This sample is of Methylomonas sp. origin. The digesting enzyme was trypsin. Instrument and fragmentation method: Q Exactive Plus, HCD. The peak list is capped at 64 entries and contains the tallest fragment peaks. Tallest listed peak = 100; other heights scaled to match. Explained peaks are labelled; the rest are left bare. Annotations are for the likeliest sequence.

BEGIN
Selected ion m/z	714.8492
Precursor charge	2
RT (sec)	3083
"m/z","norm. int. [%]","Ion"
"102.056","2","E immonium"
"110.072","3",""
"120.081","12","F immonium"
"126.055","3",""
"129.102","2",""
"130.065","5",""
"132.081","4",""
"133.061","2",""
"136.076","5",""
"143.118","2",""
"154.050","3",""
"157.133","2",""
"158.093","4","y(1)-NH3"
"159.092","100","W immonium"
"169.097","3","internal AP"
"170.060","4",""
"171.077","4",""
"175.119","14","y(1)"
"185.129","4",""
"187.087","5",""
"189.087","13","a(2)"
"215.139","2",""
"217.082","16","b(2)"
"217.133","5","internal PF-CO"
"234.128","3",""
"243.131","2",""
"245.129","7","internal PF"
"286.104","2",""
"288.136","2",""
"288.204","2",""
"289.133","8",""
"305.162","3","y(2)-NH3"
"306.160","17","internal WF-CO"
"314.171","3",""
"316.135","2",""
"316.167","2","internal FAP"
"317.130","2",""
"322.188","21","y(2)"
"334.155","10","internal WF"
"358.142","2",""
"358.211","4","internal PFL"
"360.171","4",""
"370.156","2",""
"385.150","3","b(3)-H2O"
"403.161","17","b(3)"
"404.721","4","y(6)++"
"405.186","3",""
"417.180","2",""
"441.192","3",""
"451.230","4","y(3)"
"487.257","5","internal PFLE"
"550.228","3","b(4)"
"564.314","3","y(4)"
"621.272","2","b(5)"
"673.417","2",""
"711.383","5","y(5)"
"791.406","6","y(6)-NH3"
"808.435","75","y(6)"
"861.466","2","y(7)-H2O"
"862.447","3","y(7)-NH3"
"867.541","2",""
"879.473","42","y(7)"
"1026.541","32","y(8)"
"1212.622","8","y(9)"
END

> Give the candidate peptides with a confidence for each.
#1 SEWFAPFLEFR (0.99)

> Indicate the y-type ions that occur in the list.
y1, y2, y3, y4, y5, y6, y7, y8 and y9.